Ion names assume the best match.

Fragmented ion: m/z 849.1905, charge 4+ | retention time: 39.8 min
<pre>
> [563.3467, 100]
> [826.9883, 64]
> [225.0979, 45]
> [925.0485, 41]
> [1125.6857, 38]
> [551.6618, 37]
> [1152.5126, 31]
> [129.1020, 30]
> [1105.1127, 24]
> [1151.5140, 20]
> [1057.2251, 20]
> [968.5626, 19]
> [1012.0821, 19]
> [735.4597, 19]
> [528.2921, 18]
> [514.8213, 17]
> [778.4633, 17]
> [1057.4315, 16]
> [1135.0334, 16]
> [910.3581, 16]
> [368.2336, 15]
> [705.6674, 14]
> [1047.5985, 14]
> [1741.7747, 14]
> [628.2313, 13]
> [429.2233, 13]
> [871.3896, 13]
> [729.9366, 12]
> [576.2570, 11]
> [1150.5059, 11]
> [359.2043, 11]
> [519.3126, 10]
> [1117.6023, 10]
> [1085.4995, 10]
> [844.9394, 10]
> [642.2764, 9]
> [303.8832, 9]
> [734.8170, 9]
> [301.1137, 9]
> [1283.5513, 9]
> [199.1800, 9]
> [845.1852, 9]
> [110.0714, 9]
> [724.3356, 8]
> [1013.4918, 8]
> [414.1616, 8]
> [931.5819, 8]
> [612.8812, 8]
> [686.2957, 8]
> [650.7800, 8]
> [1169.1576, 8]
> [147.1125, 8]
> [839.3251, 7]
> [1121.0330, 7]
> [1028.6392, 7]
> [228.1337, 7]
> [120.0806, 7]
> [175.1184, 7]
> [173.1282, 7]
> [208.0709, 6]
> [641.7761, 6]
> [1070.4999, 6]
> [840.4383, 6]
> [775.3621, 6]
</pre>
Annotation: 175.1184 -> y1 | 735.4597 -> y6 | 368.2336 -> y6++ | 931.5819 -> y8 | 1028.6392 -> y9 | 514.8213 -> y9++ | 1125.6857 -> y10 | 563.3467 -> y10++ | 612.8812 -> y11++ | 729.9366 -> y13++ | 778.4633 -> y14++ | 519.3126 -> y14+++ | 826.9883 -> y15++ | 551.6618 -> y15+++ | 925.0485 -> y17++ | 968.5626 -> y18++ | 1012.0821 -> y19++ | 1047.5985 -> y20++ | 1105.1127 -> y21++ | 1169.1576 -> y22++ | 1057.2251 -> y30+++ | 225.0979 -> b2 | 628.2313 -> b6 | 839.3251 -> b8 | 910.3581 -> b9 | 1057.4315 -> b10 | 650.7800 -> b12++ | 686.2957 -> b13++ | 1741.7747 -> b17 | 871.3896 -> b17++ | 1085.4995 -> b21++ | 1135.0334 -> b22++ | 641.7761 -> b12-H2O++ | 844.9394 -> precursor-NH3++++ | 414.1616 -> internal-DNSP | 429.2233 -> internal-PPPH | 528.2921 -> internal-PPPHV | 110.0714 -> imm(H) | 120.0806 -> imm(F) | 642.2764 -> b12-H2O++ iso1 | 845.1852 -> precursor-NH3++++ iso1
Peptide candidates:
- SHSDNSPNAFKDASSPVPPPHVPPPVPPLRPR (99%)
Modifications: none; Explained intensity: 75%; Bond coverage: 19 of 31; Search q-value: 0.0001; Protein's organism: Homo sapiens; Precursor neutral mass: 3392.733 Da

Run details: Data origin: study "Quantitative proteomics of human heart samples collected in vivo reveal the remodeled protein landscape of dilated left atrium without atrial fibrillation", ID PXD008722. Sample organism: Homo sapiens. Sample conditions: material: right atrium biopsy; clinical group: mitral valve regurgitation; fraction: 3. Protease: trypsin. Acquired on Q Exactive with HCD.